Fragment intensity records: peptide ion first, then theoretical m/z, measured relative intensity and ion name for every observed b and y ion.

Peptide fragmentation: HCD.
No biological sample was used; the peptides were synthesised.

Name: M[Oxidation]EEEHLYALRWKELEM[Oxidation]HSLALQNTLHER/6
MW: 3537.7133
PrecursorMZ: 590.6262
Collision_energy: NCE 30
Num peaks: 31
175.119 17 y1+
221.114 21 y3++
277.085 7 b2+
277.656 8 y4++
304.162 19 y2+
328.180 8 y5++
336.618 9 b5++
385.201 8 y6++
393.160 4 b6++
406.128 5 b3+
441.220 100 y3+
449.230 11 y7++
473.588 5 y12+++
505.773 14 y8++
522.600 9 y13+++
535.170 6 b4+
541.291 34 y9++
554.305 53 y4+
565.614 4 y14+++
577.943 5 b13+++
597.833 29 y10++
641.349 26 y11++
655.352 26 y5+
672.229 8 b5+
709.879 5 y12++
769.395 31 y6+
783.396 5 y13++
843.735 8 b20+++
881.430 6 b21+++
897.454 15 y7+
1010.538 3 y8+

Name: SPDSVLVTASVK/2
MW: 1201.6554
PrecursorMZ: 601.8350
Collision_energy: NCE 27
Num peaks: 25
147.113 10 y1+
185.092 30 b2+
246.181 4 y2+
300.119 41 b3+
333.213 10 y3+
359.229 1 y7++
387.151 29 b4+
404.250 11 y4+
408.763 1 y8++
486.219 26 b5+
505.298 37 y5+
509.793 1 y10++
558.319 68 y11++
599.304 16 b6+
604.366 54 y6+
698.372 7 b7+
717.451 100 y7+
799.420 1 b8+
816.519 25 y8+
870.457 1 b9+
903.551 26 y9+
957.489 1 b10+
1018.578 34 y10+
1056.557 1 b11+
1115.631 1 y11+

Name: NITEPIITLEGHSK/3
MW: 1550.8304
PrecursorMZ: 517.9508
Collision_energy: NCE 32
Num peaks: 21
147.113 10 y1+
228.134 29 b2+
234.145 10 y2+
329.182 5 b3+
335.680 3 y6++
371.204 7 y3+
386.203 9 y7++
428.225 26 y4+
442.745 6 y8++
458.225 5 b4+
547.814 100 y10++
555.277 3 b5+
557.268 34 y5+
612.335 2 y11++
662.859 5 y12++
668.361 6 b6+
670.352 34 y6+
771.400 79 y7+
884.484 68 y8+
997.568 10 y9+
1094.620 33 y10+

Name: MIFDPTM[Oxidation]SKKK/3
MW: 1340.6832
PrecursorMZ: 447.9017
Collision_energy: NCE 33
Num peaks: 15
147.113 30 y1+
245.132 14 b2+
275.208 10 y2+
369.713 6 y6++
403.303 3 y3+
418.239 100 y7++
475.752 13 y8++
490.335 10 y4+
549.287 13 y9++
605.829 2 y10++
637.370 16 y5+
738.418 22 y6+
835.471 53 y7+
950.498 12 y8+
1097.566 3 y9+

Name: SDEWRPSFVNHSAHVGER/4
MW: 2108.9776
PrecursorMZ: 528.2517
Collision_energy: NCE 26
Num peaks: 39
175.119 3 y1+
203.066 25 b2+
230.629 2 y4++
298.151 1 y8+++
299.159 1 y5++
332.109 5 b3+
337.648 2 b5++
361.183 6 y3+
369.188 2 y10+++
378.193 2 y7++
386.175 1 b6++
418.211 1 y11+++
446.723 5 y8++
447.222 3 y12+++
460.251 4 y4+
479.573 5 y13+++
503.225 1 b8++
503.744 9 y9++
531.606 16 y14+++
550.918 2 b14+++
552.759 1 b9++
553.279 5 y10++
583.941 1 b15+++
593.633 49 y15+++
597.310 2 y5+
609.781 1 b10++
626.813 3 y11++
636.647 100 y16+++
668.347 3 y6+
670.329 4 y12++
674.289 3 b5+
674.989 39 y17+++
678.310 2 b11++
718.855 6 y13++
755.379 3 y7+
757.345 2 b13++
825.874 2 b14++
858.374 2 b7+
1005.442 3 b8+